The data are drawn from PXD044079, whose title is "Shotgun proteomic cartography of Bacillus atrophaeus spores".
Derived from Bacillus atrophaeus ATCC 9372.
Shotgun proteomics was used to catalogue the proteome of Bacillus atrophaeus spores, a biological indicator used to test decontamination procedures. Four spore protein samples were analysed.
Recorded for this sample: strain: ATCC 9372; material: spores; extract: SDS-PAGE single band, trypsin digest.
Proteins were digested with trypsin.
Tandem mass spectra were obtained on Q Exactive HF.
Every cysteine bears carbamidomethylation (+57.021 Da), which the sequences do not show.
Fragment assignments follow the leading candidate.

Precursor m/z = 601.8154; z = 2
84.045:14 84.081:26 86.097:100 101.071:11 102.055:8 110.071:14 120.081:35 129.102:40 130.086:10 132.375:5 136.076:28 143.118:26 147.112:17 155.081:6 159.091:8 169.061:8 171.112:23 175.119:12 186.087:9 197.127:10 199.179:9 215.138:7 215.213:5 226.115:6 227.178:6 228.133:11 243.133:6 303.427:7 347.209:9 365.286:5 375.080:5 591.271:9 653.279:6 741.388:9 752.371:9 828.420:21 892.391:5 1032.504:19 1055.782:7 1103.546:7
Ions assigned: 147.112 y1, 741.388 y7, 828.420 y8, 1032.504 y10, 1103.546 y11, 171.112 b2, 228.133 b3, 129.102 y1-18, 130.086 y1-17, 143.118 a2, 84.081 Imm-K-17, 120.081 Imm-F
Leading candidate: VAGFSSFGGFVK
Estimated confidence: 99%
Modified residues: none
Molecular formula: C58H83N13O15
Precursor mass error: +2.6 ppm
Explained intensity: 42%
Cleavages seen: 6 of 11
Taxon: Bacillus atrophaeus
Observed mass: 1201.616 Da
Residues whose order the peaks leave open: S6-V11